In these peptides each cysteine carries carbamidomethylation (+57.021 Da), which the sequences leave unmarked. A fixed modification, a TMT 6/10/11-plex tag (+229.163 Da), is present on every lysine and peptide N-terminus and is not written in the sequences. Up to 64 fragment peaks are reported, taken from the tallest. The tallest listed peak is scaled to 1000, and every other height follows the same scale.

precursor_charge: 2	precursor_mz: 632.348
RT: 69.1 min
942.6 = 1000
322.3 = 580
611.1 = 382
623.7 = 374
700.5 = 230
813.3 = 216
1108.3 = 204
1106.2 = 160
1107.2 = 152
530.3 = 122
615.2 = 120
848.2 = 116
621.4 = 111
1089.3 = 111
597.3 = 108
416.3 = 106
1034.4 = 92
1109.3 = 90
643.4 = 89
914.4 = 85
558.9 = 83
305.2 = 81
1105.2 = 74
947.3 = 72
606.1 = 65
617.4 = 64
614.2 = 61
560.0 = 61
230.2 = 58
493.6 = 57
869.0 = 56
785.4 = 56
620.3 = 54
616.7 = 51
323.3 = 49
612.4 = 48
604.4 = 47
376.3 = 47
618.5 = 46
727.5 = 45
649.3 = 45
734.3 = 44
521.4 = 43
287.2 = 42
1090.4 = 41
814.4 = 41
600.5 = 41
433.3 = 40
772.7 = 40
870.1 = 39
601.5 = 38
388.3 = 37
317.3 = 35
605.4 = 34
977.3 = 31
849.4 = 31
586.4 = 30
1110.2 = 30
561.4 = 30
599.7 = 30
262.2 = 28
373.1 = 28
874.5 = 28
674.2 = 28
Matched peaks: y2 = 322.3 | y5 = 621.4 | b1 = 287.2 | b2 = 416.3 | b3 = 530.3 | b4 = 643.4 | b5 = 700.5 | b7 = 942.6 | y2-NH3 = 305.2 | y3-H2O = 433.3 | y5-NH3 = 604.4 | a2 = 388.3 | prec-H2O++ = 623.7
Proposed peptides:
- GENLGLEFR [99%]
Modified residues: only the fixed ones
Calculated monoisotopic mass: 1262.6822 Da
Protein match: Plexin-A4 (PLXNA4, Q9HCM2)
Location: 880-888
Species: Homo sapiens
Observed mass: 1262.681 Da
Residues whose order the peaks leave open: L6-E7, F8-R9

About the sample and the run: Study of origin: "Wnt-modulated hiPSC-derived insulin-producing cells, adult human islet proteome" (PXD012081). Organism: Homo sapiens. The sample: run type: fraction series; material: hiPSC-derived pancreatic endocrine cells and adult pancreatic islets (mixed in TMT pool); extract: basic pH reversed-phase peptide fraction. Digest: trypsin. The measurements used Orbitrap Fusion as the mass spectrometer and CID for fragmentation. The fragment scans are low resolution (about ±0.5 m/z).